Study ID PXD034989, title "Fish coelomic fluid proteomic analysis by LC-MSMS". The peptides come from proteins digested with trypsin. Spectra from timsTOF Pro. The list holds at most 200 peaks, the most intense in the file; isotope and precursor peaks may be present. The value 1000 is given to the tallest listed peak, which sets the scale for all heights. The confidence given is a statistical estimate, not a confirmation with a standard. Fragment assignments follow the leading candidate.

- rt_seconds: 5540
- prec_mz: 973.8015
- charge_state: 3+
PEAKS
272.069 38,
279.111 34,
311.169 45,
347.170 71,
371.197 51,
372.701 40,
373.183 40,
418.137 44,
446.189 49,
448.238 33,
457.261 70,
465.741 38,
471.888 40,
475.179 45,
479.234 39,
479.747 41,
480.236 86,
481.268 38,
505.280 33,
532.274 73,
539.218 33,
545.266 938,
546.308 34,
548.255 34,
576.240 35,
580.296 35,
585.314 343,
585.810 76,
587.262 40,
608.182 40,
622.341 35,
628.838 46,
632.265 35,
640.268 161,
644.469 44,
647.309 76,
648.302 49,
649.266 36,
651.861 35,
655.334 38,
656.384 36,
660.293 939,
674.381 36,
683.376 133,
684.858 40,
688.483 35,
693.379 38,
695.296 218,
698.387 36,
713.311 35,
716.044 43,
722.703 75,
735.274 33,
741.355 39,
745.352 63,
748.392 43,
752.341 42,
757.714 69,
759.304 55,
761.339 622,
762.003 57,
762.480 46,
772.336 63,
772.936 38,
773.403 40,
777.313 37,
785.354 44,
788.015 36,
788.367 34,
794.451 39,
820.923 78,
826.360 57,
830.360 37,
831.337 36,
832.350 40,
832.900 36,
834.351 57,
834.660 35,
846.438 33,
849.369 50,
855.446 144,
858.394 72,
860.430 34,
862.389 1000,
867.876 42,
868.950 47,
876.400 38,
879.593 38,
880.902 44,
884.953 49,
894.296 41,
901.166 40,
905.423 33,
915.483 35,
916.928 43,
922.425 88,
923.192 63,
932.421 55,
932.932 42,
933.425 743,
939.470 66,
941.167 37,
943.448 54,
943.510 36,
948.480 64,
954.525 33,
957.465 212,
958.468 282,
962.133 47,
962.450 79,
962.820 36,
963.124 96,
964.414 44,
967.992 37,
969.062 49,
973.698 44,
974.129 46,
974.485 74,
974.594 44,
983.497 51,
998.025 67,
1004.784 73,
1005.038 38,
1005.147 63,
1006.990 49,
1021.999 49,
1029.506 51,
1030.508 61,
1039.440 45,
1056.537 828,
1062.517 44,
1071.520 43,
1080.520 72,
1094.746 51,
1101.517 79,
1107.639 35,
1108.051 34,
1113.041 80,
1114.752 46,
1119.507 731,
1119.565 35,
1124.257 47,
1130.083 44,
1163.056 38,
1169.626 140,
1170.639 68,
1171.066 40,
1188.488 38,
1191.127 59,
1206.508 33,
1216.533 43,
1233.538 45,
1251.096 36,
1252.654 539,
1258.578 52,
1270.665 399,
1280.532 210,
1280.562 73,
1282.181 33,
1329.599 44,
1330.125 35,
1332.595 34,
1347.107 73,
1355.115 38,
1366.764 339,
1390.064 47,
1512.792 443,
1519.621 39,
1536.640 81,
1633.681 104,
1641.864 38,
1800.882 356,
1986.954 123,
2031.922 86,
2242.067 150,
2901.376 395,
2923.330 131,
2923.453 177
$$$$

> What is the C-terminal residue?
Arginine, symbol R.

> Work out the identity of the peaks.
- y3 +GDR, 347.170
- y5 +PT, 545.266
- y6 +D, 660.293
- y7 +T, 761.339
- y8 +T, 862.389
- y9 +A, 933.425
- y10 +W, 1119.507
- y11 2+ +C[Carbamidomethyl], 640.268
- y13 +EQ, 1536.640
- y16 2+ +LTL, 932.421
- y24 2+, 1347.107
- b5, 532.274
- b6 +D, 647.309
- b8 +PN, 858.394
- b9 +V, 957.465
- b10 +V, 1056.537
- b11 +L, 1169.626
- b12 +T, 1270.665
- b14 +LE, 1512.792
- b16 +QC[Carbamidomethyl], 1800.882
- b17 +W, 1986.954
- y12-H2O 2+, 695.296
- y13-NH3, 1519.621
- b9-H2O, 939.470
- b12-H2O, 1252.654
- b20-H2O, 2242.067
- int. PNV, 311.169
- int. EQC[Carbamidomethyl], 418.137
- int. LTLE, 457.261
- b11 iso1, 1170.639

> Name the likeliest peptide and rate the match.
ILGM[Oxidation]TDPNVVLTLEQC[Carbamidomethyl]WATTDPTGDR (confidence 0.99)

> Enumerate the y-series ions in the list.
y3, y5, y6, y7, y8, y9, y10, y11, y13, y16 and y24.

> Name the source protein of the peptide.
Zona pellucida sperm-binding protein 4 (O42465, Salmo salar), residues 325 to 350 (other genes whose proteins hold it: 1).